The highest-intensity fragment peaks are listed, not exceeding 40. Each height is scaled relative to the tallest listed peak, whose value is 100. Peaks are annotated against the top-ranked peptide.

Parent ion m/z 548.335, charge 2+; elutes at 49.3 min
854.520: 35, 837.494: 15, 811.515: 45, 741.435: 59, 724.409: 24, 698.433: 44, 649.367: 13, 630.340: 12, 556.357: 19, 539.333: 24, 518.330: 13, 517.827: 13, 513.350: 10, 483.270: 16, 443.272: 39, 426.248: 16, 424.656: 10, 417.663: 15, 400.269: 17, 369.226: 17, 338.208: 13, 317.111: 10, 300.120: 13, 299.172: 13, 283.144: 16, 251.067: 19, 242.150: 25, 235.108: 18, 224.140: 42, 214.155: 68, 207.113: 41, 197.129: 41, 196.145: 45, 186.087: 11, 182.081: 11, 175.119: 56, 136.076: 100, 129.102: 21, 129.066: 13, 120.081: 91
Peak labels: 175.12 is y1 | 443.27 is y3 | 556.36 is y4 | 741.44 is y6 | 854.52 is y7 | 242.15 is b2 | 426.25 is y3-NH3 | 724.41 is y6-NH3 | 837.49 is y7-NH3 | 224.14 is b2-H2O | 338.21 is b3-NH3 | 214.16 is a2 | 539.33 is precursor-H2O²⁺ | 299.17 is int IGQ
Potential peptides:
#1 QLIGQLPK[Carbamyl]R 90%
Mods: carbamylation on K8
Elemental formula: C48H86N16O13
Intensity explained: 40%
Cleavages seen: 5 of 8
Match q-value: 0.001
Protein: Hemin-degrading factor (hmuS, A0A918UK87)
Measured neutral mass: 1094.655 Da
Order taken from the database: Q1-L2, G4-Q5, P7-K8

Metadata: The protease here was trypsin.